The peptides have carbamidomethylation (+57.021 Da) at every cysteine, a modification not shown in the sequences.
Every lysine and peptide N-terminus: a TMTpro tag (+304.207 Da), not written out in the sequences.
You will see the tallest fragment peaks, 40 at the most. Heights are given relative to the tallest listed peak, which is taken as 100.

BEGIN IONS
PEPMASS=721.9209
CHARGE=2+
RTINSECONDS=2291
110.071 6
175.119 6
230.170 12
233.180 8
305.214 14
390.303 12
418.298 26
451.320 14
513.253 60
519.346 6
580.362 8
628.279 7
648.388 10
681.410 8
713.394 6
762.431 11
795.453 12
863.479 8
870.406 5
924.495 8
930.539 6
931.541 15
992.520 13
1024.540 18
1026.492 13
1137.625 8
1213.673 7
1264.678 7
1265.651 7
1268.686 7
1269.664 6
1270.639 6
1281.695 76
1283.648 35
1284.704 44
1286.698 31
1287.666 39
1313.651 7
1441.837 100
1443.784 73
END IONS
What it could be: {"LTENTEK": "99%"}
Modifications: only the fixed ones
Theoretical neutral mass: 1441.8274 Da
Share of listed intensity explained: 20%
Bonds covered: 6 of 6
Measured neutral mass: 1441.827 Da
Residues whose order the peaks leave open: none
What each peak is: 451.320 [y1] | 580.362 [y2] | 681.410 [y3] | 795.453 [y4] | 924.495 [y5] | 418.298 [b1] | 519.346 [b2] | 648.388 [b3] | 762.431 [b4] | 863.479 [b5] | 992.520 [b6] | 390.303 [a1] | 305.214 [tag ion]
Looks chimeric with: LGVIEDHSNR (2+, m/z 722.40): 175.119 [y1] | 513.253 [y4] | 628.279 [y5] | 870.406 [y7] | 931.541 [b6] | 1026.492 [y9]

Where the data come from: Material from Rattus norvegicus was analysed. Sample details: material: hippocampus; time: aged (70 weeks old at start); tmt mix: ethanol gavage and water gavage rats; fraction: 23. The peptides come from proteins digested with trypsin. Mass spectrometer: Q Exactive HF.